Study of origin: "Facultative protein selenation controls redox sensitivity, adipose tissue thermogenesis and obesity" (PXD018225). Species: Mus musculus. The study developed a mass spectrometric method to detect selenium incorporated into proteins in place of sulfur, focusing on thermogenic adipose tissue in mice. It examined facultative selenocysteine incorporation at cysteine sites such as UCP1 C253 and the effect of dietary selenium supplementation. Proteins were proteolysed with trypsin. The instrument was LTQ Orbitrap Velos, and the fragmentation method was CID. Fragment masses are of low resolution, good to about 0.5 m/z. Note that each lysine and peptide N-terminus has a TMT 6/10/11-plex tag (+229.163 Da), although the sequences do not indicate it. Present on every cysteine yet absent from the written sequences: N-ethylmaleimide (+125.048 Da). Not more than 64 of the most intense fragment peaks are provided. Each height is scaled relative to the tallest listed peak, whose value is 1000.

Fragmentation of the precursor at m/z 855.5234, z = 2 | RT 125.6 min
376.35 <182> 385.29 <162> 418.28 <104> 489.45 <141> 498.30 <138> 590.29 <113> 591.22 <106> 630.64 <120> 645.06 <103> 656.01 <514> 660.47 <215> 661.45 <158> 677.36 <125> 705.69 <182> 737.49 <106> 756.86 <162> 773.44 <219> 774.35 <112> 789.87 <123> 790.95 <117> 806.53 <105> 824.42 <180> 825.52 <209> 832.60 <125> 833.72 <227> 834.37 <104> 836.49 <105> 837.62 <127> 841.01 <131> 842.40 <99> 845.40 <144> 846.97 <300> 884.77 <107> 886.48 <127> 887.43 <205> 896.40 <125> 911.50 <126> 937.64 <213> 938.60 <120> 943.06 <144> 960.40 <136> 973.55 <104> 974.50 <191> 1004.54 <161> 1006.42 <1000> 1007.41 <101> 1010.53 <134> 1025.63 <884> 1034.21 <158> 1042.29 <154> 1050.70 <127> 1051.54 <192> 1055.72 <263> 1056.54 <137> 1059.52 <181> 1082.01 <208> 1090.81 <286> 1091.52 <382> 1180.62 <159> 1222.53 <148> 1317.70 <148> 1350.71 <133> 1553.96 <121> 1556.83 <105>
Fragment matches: 376.35 y(1) +K | 489.45 y(2) +I | 737.49 y(4) +FT | 824.42 y(5) +S | 937.64 y(6) +L | 1050.70 y(7) +I | 418.28 b(2) +MG | 660.47 b(4) +IE | 773.44 b(5) +I | 886.48 b(6) +L | 973.55 b(7) +S | 806.53 y(5)-H2O | 846.97 precursor-H2O²⁺ | 774.35 b(5) isotope | 938.60 y(6) isotope
Top candidate: MGIEILSFTIK
Estimated confidence: 90%
Chemical formula: C74[13C]8H138N14[15N]2O20S; Bond coverage: 7 of 10; From protein: Flotillin-2 (Flot2, Q60634); Order taken from the database: M1-G2, I3-E4, F8-T9